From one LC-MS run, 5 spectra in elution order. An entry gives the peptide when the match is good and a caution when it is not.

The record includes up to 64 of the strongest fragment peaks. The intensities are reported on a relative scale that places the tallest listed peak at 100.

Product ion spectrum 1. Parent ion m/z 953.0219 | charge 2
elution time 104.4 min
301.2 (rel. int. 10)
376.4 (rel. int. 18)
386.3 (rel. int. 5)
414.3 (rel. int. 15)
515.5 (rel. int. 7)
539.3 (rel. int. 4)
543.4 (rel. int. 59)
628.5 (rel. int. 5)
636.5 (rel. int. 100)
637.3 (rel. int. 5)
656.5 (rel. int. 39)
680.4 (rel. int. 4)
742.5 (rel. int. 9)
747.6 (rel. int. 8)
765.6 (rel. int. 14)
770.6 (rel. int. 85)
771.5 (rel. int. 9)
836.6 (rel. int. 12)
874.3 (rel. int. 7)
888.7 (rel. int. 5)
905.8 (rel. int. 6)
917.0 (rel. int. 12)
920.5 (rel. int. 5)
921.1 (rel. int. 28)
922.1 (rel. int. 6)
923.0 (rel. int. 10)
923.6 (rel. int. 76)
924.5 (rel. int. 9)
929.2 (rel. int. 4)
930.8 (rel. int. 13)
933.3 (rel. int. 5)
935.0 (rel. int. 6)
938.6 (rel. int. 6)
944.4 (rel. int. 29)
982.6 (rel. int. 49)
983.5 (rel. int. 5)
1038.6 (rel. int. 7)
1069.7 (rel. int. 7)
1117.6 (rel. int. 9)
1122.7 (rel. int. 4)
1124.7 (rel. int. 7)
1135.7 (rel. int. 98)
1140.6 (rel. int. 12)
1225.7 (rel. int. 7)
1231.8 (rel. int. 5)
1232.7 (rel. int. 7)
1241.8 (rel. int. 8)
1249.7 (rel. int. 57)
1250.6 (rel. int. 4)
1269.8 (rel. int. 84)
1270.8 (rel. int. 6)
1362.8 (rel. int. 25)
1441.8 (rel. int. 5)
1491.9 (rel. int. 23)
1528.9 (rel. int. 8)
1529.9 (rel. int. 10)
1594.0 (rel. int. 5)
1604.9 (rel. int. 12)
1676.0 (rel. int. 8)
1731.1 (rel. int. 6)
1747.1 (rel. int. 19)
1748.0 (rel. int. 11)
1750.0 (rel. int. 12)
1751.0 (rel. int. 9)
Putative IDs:
1. (+229.16)-AIEINPDSAQ(+0.98)PYK(+229.16), 0.99
Mods: a TMT 6/10/11-plex tag on the N-terminus, deamidation on Q10 and a TMT 6/10/11-plex tag on K13; Monoisotopic mass: 1904.0297 Da; Bonds covered: 12 of 12; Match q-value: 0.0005; Precursor neutral mass: 1904.029 Da; Residues whose order the peaks leave open: none
Fragment ions:
301.2 (rel. int. 10) b1
376.4 (rel. int. 18) y1
386.3 (rel. int. 5) a2
414.3 (rel. int. 15) b2
515.5 (rel. int. 7) a3
539.3 (rel. int. 4) y2
543.4 (rel. int. 59) b3
628.5 (rel. int. 5) a4
636.5 (rel. int. 100) y3
637.3 (rel. int. 5) ?
656.5 (rel. int. 39) b4
680.4 (rel. int. 4) ?
742.5 (rel. int. 9) a5
747.6 (rel. int. 8) y4-18
765.6 (rel. int. 14) y4
770.6 (rel. int. 85) b5
771.5 (rel. int. 9) b5 isotope
836.6 (rel. int. 12) y5
874.3 (rel. int. 7) ?
888.7 (rel. int. 5) ?
905.8 (rel. int. 6) ?
917.0 (rel. int. 12) ?
920.5 (rel. int. 5) ?
921.1 (rel. int. 28) ?
922.1 (rel. int. 6) ?
923.0 (rel. int. 10) ?
923.6 (rel. int. 76) y6
924.5 (rel. int. 9) y6 isotope
929.2 (rel. int. 4) ?
930.8 (rel. int. 13) ?
933.3 (rel. int. 5) ?
935.0 (rel. int. 6) ?
938.6 (rel. int. 6) ?
944.4 (rel. int. 29) precursor-18(2+)
982.6 (rel. int. 49) b7
983.5 (rel. int. 5) b7 isotope
1038.6 (rel. int. 7) y7
1069.7 (rel. int. 7) b8
1117.6 (rel. int. 9) y8-18
1122.7 (rel. int. 4) b9-18
1124.7 (rel. int. 7) ?
1135.7 (rel. int. 98) y8
1140.6 (rel. int. 12) b9
1225.7 (rel. int. 7) ?
1231.8 (rel. int. 5) y9-18
1232.7 (rel. int. 7) y9-17
1241.8 (rel. int. 8) a10
1249.7 (rel. int. 57) y9
1250.6 (rel. int. 4) y9 isotope
1269.8 (rel. int. 84) b10
1270.8 (rel. int. 6) b10 isotope
1362.8 (rel. int. 25) y10
1441.8 (rel. int. 5) ?
1491.9 (rel. int. 23) y11
1528.9 (rel. int. 8) ?
1529.9 (rel. int. 10) b12
1594.0 (rel. int. 5) ?
1604.9 (rel. int. 12) y12
1676.0 (rel. int. 8) ?
1731.1 (rel. int. 6) ?
1747.1 (rel. int. 19) ?
1748.0 (rel. int. 11) ?
1750.0 (rel. int. 12) ?
1751.0 (rel. int. 9) ?

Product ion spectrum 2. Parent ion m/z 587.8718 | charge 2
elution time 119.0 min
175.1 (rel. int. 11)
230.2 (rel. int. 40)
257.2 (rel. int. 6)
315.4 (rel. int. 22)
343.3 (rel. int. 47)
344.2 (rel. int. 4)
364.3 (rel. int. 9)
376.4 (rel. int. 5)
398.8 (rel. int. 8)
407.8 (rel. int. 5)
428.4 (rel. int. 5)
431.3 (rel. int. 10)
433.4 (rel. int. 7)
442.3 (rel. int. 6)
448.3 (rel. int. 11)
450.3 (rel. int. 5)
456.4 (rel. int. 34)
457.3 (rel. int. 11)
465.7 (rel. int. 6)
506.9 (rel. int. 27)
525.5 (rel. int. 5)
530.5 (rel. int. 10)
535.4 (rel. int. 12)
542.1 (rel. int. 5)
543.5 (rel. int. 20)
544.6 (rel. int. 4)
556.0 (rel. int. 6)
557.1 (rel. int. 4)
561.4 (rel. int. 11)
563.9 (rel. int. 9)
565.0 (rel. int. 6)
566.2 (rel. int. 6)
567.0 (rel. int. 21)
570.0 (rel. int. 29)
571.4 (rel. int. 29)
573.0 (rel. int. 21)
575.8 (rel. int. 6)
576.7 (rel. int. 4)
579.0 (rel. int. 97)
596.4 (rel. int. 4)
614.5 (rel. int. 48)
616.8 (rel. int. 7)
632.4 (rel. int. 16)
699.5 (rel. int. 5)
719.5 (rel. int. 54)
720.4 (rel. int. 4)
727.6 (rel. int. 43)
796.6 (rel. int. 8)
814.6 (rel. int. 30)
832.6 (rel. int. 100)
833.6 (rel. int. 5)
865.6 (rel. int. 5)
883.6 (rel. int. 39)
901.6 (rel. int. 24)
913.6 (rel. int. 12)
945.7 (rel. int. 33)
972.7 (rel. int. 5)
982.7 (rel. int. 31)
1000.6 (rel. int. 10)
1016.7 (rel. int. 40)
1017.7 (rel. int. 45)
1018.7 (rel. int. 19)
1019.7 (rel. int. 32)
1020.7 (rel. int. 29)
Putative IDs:
1. (+229.16)-LLSAISSVR, 0.99
Mods: a TMT 6/10/11-plex tag on the N-terminus; Monoisotopic mass: 1173.7284 Da; Bonds covered: 8 of 8; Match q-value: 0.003; Protein match: Exosome RNA helicase MTR4 (MTREX, P42285); Precursor neutral mass: 1173.729 Da; Peptide ends: one end was not made by the enzyme; Residues whose order the peaks leave open: none
Fragment ions:
175.1 (rel. int. 11) y1
230.2 (rel. int. 40) ?
257.2 (rel. int. 6) y2-17
315.4 (rel. int. 22) a1
343.3 (rel. int. 47) b1
344.2 (rel. int. 4) ?
364.3 (rel. int. 9) ?
376.4 (rel. int. 5) ?
398.8 (rel. int. 8) ?
407.8 (rel. int. 5) ?
428.4 (rel. int. 5) a2
431.3 (rel. int. 10) y4-17
433.4 (rel. int. 7) ?
442.3 (rel. int. 6) ?
448.3 (rel. int. 11) y4
450.3 (rel. int. 5) ?
456.4 (rel. int. 34) b2
457.3 (rel. int. 11) b2 isotope
465.7 (rel. int. 6) ?
506.9 (rel. int. 27) ?
525.5 (rel. int. 5) b3-18
530.5 (rel. int. 10) ?
535.4 (rel. int. 12) ?
542.1 (rel. int. 5) ?
543.5 (rel. int. 20) b3
544.6 (rel. int. 4) b3 isotope
556.0 (rel. int. 6) ?
557.1 (rel. int. 4) ?
561.4 (rel. int. 11) y5
563.9 (rel. int. 9) ?
565.0 (rel. int. 6) ?
566.2 (rel. int. 6) ?
567.0 (rel. int. 21) ?
570.0 (rel. int. 29) ?
571.4 (rel. int. 29) ?
573.0 (rel. int. 21) ?
575.8 (rel. int. 6) ?
576.7 (rel. int. 4) ?
579.0 (rel. int. 97) precursor-18(2+)
596.4 (rel. int. 4) b4-18
614.5 (rel. int. 48) b4
616.8 (rel. int. 7) ?
632.4 (rel. int. 16) y6
699.5 (rel. int. 5) a5
719.5 (rel. int. 54) y7
720.4 (rel. int. 4) y7 isotope
727.6 (rel. int. 43) b5
796.6 (rel. int. 8) b6-18
814.6 (rel. int. 30) b6
832.6 (rel. int. 100) y8
833.6 (rel. int. 5) y8 isotope
865.6 (rel. int. 5) ?
883.6 (rel. int. 39) b7-18
901.6 (rel. int. 24) b7
913.6 (rel. int. 12) ?
945.7 (rel. int. 33) ?
972.7 (rel. int. 5) a8
982.7 (rel. int. 31) b8-18
1000.6 (rel. int. 10) b8
1016.7 (rel. int. 40) ?
1017.7 (rel. int. 45) ?
1018.7 (rel. int. 19) ?
1019.7 (rel. int. 32) ?
1020.7 (rel. int. 29) ?

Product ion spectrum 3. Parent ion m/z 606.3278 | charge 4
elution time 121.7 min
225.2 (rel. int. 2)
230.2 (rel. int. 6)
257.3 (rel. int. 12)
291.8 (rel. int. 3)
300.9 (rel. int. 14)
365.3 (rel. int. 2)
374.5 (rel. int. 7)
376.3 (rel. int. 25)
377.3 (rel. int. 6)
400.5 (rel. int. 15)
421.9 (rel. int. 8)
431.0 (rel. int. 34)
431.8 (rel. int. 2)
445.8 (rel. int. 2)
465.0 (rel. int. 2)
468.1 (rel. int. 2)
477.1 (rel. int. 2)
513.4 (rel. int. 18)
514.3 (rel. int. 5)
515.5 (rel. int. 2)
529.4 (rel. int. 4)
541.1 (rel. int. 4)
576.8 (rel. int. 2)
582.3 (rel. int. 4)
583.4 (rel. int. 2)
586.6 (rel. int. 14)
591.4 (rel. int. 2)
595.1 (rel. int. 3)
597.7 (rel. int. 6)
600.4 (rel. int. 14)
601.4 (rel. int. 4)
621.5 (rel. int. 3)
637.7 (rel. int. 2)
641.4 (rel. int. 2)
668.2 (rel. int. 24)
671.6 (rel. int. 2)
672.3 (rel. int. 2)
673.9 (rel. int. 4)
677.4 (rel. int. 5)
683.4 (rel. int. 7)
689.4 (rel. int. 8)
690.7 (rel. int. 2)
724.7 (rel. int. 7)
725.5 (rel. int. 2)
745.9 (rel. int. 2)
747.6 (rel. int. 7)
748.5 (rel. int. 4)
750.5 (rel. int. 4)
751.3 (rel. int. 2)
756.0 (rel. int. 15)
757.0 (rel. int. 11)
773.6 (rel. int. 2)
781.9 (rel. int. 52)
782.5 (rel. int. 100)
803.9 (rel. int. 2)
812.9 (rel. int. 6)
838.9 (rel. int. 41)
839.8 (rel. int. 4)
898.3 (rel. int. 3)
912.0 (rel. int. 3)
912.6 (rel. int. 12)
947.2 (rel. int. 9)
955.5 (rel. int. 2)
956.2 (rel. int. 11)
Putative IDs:
1. (+229.16)-K(+229.16)DD(-18.01)EENYLDLFSHK(+229.16), 0.40
2. (+229.16)-K(+229.16)D(-18.01)DEENYLDLFSHK(+229.16), 0.40
These differ only in where the modification sits.
Protein match: KH domain-containing, RNA-binding, signal transduction-associated protein 1 (KHDRBS1, Q07666); Precursor neutral mass: 2421.282 Da
Fragment ions for the first candidate:
225.2 (rel. int. 2) ?
230.2 (rel. int. 6) ?
257.3 (rel. int. 12) y2(2+)
291.8 (rel. int. 3) ?
300.9 (rel. int. 14) y3(2+)
365.3 (rel. int. 2) ?
374.5 (rel. int. 7) ?
376.3 (rel. int. 25) y1
377.3 (rel. int. 6) y1 isotope
400.5 (rel. int. 15) b3(2+)
421.9 (rel. int. 8) ?
431.0 (rel. int. 34) y5(2+)
431.8 (rel. int. 2) ?
445.8 (rel. int. 2) ?
465.0 (rel. int. 2) ?
468.1 (rel. int. 2) ?
477.1 (rel. int. 2) ?
513.4 (rel. int. 18) y2
514.3 (rel. int. 5) y2 isotope
515.5 (rel. int. 2) ?
529.4 (rel. int. 4) ?
541.1 (rel. int. 4) ?
576.8 (rel. int. 2) ?
582.3 (rel. int. 4) ?
583.4 (rel. int. 2) ?
586.6 (rel. int. 14) b6(2+)
591.4 (rel. int. 2) ?
595.1 (rel. int. 3) ?
597.7 (rel. int. 6) ?
600.4 (rel. int. 14) y3
601.4 (rel. int. 4) y3 isotope
621.5 (rel. int. 3) ?
637.7 (rel. int. 2) ?
641.4 (rel. int. 2) ?
668.2 (rel. int. 24) b7(2+)
671.6 (rel. int. 2) ?
672.3 (rel. int. 2) ?
673.9 (rel. int. 4) ?
677.4 (rel. int. 5) ?
683.4 (rel. int. 7) ?
689.4 (rel. int. 8) ?
690.7 (rel. int. 2) ?
724.7 (rel. int. 7) ?
725.5 (rel. int. 2) ?
745.9 (rel. int. 2) ?
747.6 (rel. int. 7) y4
748.5 (rel. int. 4) y4 isotope
750.5 (rel. int. 4) ?
751.3 (rel. int. 2) ?
756.0 (rel. int. 15) ?
757.0 (rel. int. 11) ?
773.6 (rel. int. 2) ?
781.9 (rel. int. 52) b9(2+)
782.5 (rel. int. 100) ?
803.9 (rel. int. 2) ?
812.9 (rel. int. 6) ?
838.9 (rel. int. 41) b10(2+)
839.8 (rel. int. 4) ?
898.3 (rel. int. 3) ?
912.0 (rel. int. 3) b11(2+)
912.6 (rel. int. 12) ?
947.2 (rel. int. 9) ?
955.5 (rel. int. 2) ?
956.2 (rel. int. 11) ?

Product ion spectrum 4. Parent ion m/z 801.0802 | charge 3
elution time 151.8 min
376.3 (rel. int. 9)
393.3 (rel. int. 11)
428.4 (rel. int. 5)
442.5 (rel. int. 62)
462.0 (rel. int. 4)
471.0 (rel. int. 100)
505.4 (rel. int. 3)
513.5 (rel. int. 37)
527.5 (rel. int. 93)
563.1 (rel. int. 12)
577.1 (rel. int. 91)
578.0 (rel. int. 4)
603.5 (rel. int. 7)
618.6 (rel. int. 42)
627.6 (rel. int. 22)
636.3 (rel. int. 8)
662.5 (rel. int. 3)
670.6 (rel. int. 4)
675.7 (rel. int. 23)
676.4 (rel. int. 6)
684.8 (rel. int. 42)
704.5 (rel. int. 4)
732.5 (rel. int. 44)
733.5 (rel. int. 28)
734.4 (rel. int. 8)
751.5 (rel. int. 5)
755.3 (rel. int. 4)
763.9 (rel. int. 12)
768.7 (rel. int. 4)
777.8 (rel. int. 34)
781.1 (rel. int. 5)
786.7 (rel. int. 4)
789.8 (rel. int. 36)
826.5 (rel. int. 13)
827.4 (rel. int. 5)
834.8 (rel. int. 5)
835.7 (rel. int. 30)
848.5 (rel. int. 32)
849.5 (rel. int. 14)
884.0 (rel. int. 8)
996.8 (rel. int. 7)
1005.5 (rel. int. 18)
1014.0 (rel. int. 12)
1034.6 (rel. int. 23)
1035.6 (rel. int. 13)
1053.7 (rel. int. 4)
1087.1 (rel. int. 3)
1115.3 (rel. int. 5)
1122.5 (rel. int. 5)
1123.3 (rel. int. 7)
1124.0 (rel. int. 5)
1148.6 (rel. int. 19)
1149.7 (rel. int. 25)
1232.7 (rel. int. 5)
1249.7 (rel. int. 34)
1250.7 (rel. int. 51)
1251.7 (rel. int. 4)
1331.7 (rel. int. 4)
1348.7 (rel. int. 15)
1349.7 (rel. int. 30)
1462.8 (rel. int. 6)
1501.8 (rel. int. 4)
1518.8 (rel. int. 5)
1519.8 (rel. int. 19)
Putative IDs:
1. (+229.16)-YPIEHGIITNWDD(-18.01)MEK(+229.16), 0.50
2. (+229.16)-YPIEHGIITNWD(-18.01)DMEK(+229.16), 0.30
These differ only in where the modification sits.
Precursor neutral mass: 2400.219 Da
Fragment ions for the first candidate:
376.3 (rel. int. 9) y1
393.3 (rel. int. 11) b1
428.4 (rel. int. 5) ?
442.5 (rel. int. 62) ?
462.0 (rel. int. 4) ?
471.0 (rel. int. 100) ?
505.4 (rel. int. 3) y2
513.5 (rel. int. 37) ?
527.5 (rel. int. 93) ?
563.1 (rel. int. 12) ?
577.1 (rel. int. 91) b8(2+)
578.0 (rel. int. 4) ?
603.5 (rel. int. 7) b3
618.6 (rel. int. 42) b9-18(2+)
627.6 (rel. int. 22) b9(2+)
636.3 (rel. int. 8) y3
662.5 (rel. int. 3) ?
670.6 (rel. int. 4) ?
675.7 (rel. int. 23) b10-18(2+)
676.4 (rel. int. 6) ?
684.8 (rel. int. 42) b10(2+)
704.5 (rel. int. 4) a4
732.5 (rel. int. 44) b4
733.5 (rel. int. 28) y4
734.4 (rel. int. 8) y4 isotope
751.5 (rel. int. 5) ?
755.3 (rel. int. 4) ?
763.9 (rel. int. 12) ?
768.7 (rel. int. 4) ?
777.8 (rel. int. 34) b11(2+)
781.1 (rel. int. 5) ?
786.7 (rel. int. 4) ?
789.8 (rel. int. 36) ?
826.5 (rel. int. 13) ?
827.4 (rel. int. 5) ?
834.8 (rel. int. 5) ?
835.7 (rel. int. 30) y12(2+)
848.5 (rel. int. 32) y5
849.5 (rel. int. 14) y5 isotope
884.0 (rel. int. 8) ?
996.8 (rel. int. 7) ?
1005.5 (rel. int. 18) y15(2+)
1014.0 (rel. int. 12) ?
1034.6 (rel. int. 23) y6
1035.6 (rel. int. 13) y6 isotope
1053.7 (rel. int. 4) ?
1087.1 (rel. int. 3) ?
1115.3 (rel. int. 5) ?
1122.5 (rel. int. 5) ?
1123.3 (rel. int. 7) ?
1124.0 (rel. int. 5) ?
1148.6 (rel. int. 19) y7
1149.7 (rel. int. 25) ?
1232.7 (rel. int. 5) y8-17
1249.7 (rel. int. 34) y8
1250.7 (rel. int. 51) ?
1251.7 (rel. int. 4) ?
1331.7 (rel. int. 4) ?
1348.7 (rel. int. 15) ?
1349.7 (rel. int. 30) ?
1462.8 (rel. int. 6) ?
1501.8 (rel. int. 4) ?
1518.8 (rel. int. 5) ?
1519.8 (rel. int. 19) ?

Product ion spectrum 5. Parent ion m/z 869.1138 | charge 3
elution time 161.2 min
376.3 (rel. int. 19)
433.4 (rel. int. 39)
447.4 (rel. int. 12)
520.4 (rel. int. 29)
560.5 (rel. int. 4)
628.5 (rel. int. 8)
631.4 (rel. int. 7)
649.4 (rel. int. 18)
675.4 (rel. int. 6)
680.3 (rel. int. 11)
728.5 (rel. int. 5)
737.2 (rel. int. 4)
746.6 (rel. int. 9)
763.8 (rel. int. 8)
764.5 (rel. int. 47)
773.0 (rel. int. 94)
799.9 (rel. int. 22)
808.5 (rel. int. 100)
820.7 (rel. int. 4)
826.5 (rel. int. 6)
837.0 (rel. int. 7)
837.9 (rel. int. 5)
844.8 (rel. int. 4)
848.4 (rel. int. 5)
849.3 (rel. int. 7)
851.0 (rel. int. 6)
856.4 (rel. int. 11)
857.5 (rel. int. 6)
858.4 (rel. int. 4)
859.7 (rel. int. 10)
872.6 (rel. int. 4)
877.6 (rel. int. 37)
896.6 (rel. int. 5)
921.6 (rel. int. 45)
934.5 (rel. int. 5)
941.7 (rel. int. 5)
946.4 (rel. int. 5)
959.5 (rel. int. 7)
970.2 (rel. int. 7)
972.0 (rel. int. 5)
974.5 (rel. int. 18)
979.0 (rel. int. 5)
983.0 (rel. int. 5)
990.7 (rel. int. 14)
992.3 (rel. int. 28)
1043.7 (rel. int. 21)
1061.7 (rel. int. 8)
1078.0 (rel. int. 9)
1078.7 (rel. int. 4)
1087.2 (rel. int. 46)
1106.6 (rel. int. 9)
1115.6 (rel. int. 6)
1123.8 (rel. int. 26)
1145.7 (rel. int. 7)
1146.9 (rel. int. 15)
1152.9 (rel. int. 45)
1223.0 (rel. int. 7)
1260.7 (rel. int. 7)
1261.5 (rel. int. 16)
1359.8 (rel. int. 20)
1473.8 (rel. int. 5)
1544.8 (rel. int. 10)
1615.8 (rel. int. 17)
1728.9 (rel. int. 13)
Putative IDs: unassigned
Precursor neutral mass: 2604.320 Da

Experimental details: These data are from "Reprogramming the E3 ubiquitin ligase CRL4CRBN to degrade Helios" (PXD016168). Taxon: Homo sapiens. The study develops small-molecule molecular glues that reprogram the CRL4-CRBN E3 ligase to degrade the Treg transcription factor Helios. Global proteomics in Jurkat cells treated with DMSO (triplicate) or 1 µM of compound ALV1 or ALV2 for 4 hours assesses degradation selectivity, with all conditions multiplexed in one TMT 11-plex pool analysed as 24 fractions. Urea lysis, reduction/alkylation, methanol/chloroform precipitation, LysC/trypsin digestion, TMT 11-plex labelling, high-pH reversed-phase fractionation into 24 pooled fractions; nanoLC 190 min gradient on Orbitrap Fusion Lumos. Sample conditions: run type: fraction series; strain: Jurkat; material: cells; health: T-cell acute lymphoblastic leukemia cell line; time: 4 hours; tmt channels: vehicle (DMSO) x3, ALV1 1 µM, ALV2 1 µM; fraction: 18. Proteins were digested with trypsin. For these measurements the instrument was Orbitrap Fusion Lumos and fragmentation was done by CID. Fragment m/z values are accurate only to about 0.5.